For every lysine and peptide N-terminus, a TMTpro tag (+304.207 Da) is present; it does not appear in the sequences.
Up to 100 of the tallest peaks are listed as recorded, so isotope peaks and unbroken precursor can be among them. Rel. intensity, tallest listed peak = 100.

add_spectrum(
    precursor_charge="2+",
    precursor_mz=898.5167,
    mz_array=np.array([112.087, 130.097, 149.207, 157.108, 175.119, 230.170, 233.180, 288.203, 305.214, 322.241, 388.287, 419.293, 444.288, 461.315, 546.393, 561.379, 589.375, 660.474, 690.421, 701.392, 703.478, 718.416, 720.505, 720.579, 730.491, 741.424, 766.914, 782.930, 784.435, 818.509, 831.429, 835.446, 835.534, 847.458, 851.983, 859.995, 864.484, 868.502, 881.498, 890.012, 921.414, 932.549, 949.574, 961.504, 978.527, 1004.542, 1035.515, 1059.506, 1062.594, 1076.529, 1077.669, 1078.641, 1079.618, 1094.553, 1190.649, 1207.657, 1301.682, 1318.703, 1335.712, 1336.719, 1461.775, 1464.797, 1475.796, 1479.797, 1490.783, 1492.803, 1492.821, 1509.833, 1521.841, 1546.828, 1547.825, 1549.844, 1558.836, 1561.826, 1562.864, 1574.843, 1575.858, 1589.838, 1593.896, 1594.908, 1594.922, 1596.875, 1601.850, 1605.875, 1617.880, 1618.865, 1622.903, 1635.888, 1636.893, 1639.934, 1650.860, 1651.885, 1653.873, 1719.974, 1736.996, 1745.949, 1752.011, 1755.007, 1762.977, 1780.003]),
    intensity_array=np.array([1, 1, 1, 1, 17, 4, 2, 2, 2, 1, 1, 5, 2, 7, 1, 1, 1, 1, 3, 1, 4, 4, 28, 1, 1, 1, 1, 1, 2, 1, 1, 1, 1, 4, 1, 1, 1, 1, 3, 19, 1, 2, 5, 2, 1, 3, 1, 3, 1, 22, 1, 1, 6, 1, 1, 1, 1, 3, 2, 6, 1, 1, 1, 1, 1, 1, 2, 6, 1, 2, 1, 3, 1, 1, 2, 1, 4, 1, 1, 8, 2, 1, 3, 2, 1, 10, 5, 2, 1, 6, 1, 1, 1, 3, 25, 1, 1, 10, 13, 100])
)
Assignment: RQEENDKLR
ID confidence: confident
Formula: C63[13C]14H132N20[15N]4O24; Calculated monoisotopic mass: 1795.0197 Da; Error: -0.5 ppm; Explained intensity: 28%; Backbone bonds with an ion: 8 of 8; Protein's organism: Mus musculus; Order not shown by the fragments: none
Marked peaks:
- 112.087: Imm-R-NH3
- 157.108: y1-H2O+
- 175.119: y1+
- 288.203: y2+
- 305.214: intact tag
- 461.315: b1+
- 561.379: a2+
- 589.375: b2+
- 690.421: a3+
- 701.392: b3-NH3+
- 703.478: y3-NH3+
- 718.416: b3+
- 720.505: y3+
- 818.509: y4-NH3+
- 835.534: y4+
- 847.458: b4+
- 932.549: y5-NH3+
- 949.574: y5+
- 961.504: b5+
- 1059.506: b6-NH3+
- 1076.529: b6+
- 1207.657: y7+
- 1318.703: y8-NH3+
- 1335.712: y8+

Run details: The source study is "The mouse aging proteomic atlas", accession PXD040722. This sample is of Mus musculus origin. Sample details: strain: C57BL/6J; genotype: wild type; mixed in run: ages 6, 15, 24 and 30 months. The enzyme used for digestion was trypsin. Instrument of acquisition: Orbitrap Fusion Lumos.